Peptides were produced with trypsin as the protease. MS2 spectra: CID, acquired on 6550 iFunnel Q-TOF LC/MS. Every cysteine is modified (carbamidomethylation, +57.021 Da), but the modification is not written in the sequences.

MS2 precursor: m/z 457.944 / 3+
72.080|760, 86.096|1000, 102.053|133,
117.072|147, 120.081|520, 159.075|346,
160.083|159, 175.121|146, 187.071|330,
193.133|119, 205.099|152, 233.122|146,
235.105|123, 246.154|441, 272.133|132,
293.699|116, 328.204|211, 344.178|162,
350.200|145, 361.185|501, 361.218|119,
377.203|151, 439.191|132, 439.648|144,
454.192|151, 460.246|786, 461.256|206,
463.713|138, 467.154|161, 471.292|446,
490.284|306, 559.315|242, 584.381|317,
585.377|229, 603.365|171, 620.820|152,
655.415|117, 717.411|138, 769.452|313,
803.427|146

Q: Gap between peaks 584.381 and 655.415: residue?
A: The interval measures 71.034 and matches alanine (A), residue mass 71.037.

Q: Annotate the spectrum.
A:
| m/z | ion |
|---|---|
| 86.096 | Imm-L/I |
| 471.292 | b5 |
| 584.381 | b6 |
| 769.452 | b8 |
| 490.284 | y4 |
| 328.204 | b7 2+ |
| 603.365 | y5 |
| 344.178 | int LET |
| 377.203 | y3 |
| 350.200 | y6-H2O 2+ |
| 717.411 | y6 |
| 102.053 | Imm-E |
| 655.415 | b7 |

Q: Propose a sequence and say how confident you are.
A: KLSAAIANILETK
How sure: very strong

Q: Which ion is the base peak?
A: The identity of the m/z 86.096 peak is Imm-L/I: the immonium ion of leucine or isoleucine.